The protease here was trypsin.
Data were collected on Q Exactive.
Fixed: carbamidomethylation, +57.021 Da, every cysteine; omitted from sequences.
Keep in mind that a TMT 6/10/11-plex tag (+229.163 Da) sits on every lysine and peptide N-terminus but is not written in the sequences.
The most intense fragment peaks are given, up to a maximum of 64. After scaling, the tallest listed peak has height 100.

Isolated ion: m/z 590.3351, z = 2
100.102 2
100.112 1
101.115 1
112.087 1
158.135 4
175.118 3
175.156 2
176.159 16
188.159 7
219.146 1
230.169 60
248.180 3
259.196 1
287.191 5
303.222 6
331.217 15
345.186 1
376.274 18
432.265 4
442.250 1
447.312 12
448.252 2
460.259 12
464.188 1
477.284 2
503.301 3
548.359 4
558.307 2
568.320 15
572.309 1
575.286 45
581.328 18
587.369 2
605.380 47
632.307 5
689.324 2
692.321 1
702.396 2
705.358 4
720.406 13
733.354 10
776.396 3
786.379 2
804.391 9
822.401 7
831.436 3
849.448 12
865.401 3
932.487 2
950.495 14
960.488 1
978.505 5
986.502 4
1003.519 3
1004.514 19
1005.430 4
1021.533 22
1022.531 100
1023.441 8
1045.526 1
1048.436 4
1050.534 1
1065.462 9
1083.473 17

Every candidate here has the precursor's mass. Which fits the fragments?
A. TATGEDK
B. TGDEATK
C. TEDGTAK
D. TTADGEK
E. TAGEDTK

C fits best. Matched b and y ions per candidate: 5 for A, 6 for B, 12 for C, 6 for D and 4 for E.

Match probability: 99%
Ion assignments:
* 230.17 = tag ion
* 605.38 = y4
* 575.29 = b3
* 376.27 = y1
* 581.33 = prec-18^2+
* 331.22 = b1
* 720.41 = y5
* 460.26 = b2
* 849.45 = y6
* 447.31 = y2
* 733.35 = b5
* 804.39 = b6
* 303.22 = a1
* 632.31 = b4
* 548.36 = y3
* 432.27 = a2
* 705.36 = a5
* 831.44 = y6-18
* 776.40 = a6
* 786.38 = b6-18
* 587.37 = y4-18
* 702.40 = y5-18
* 442.25 = b2-18